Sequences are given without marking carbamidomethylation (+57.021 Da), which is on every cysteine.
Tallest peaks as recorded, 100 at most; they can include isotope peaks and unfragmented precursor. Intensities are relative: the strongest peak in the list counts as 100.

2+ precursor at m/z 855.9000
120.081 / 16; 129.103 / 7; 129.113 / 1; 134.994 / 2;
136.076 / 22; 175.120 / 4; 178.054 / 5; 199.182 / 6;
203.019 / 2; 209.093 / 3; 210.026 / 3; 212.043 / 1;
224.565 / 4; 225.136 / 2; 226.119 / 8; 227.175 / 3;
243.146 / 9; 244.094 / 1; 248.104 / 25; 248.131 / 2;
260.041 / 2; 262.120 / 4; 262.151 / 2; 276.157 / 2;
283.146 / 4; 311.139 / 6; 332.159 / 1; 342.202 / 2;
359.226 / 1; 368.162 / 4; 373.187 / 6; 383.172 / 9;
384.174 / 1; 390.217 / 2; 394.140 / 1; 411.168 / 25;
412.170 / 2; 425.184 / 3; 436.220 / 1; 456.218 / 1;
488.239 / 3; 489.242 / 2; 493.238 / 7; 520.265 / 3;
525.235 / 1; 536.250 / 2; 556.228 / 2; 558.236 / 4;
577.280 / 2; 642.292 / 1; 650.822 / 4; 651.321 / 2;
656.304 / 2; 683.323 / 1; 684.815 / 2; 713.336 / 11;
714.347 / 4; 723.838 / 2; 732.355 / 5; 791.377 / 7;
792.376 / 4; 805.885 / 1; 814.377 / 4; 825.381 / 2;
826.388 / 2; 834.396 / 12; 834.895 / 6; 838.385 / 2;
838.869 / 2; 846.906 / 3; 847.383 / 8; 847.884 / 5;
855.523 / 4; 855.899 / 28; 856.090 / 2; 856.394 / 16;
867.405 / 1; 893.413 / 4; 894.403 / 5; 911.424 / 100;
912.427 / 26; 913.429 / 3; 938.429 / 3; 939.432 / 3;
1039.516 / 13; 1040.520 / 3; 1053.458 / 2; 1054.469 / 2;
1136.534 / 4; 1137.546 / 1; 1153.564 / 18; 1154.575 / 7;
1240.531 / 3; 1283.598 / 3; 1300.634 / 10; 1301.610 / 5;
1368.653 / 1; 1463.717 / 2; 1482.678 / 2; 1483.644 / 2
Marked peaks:
911.424	y9
855.899	parent++
912.427	y9 13C
248.104	b2
411.168	b3
136.076	immonium Y
1153.564	y11
856.394	parent++ 13C
120.081	immonium F
1039.516	y10
1300.634	y12
243.146	int. NK
383.172	a3
847.383	parent-NH3++
1154.575	y11 13C
493.238	y5
311.139	int. FY
732.355	y13++
847.884	parent-NH3++ 13C
894.403	y9-NH3
283.146	int. FY-CO
650.822	y12++
814.377	y8
893.413	y9-H2O
1136.534	y11-NH3
175.120	y1
262.120	int. FN
558.236	b4
425.184	int. YFN
520.265	y10++
1283.598	y12-NH3
846.906	parent-H2O++
1040.520	y10 13C
913.429	y9 13C2
656.304	y6
723.838	y13-NH3++
412.170	b3 13C
651.321	y12++ 13C
390.217	int. FNK
262.151	y2
1463.717	y13
577.280	y11++
436.220	y4
384.174	a3 13C
332.159	y3-NH3
805.885	y14++
1137.546	y11-NH3 13C
456.218	y9++
129.113	immonium R
Best match: [+43.0058]-GFYFNKPTGYGSSSR
Probability: 0.90
Close rivals: none found
PTMs: carbamylation on the N-terminus | Formula: C77H107N21O24 | Mass error: +3.3 ppm | Intensity explained: 73% | Backbone bonds with an ion: 12 of 14 | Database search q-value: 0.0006 | Source protein: Insulin-like growth factor 1 (IGF1, P05019) | Organism: Homo sapiens | Residues the ladder does not order: T8-G9

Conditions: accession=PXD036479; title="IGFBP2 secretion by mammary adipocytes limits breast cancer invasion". The sample was obtained from Homo sapiens. Experimental condition: material: conditioned medium; extract: GFP-trap immunoprecipitation after DTBP cross-linking. Digestion: trypsin. Spectra were recorded on Q Exactive HF using HCD fragmentation.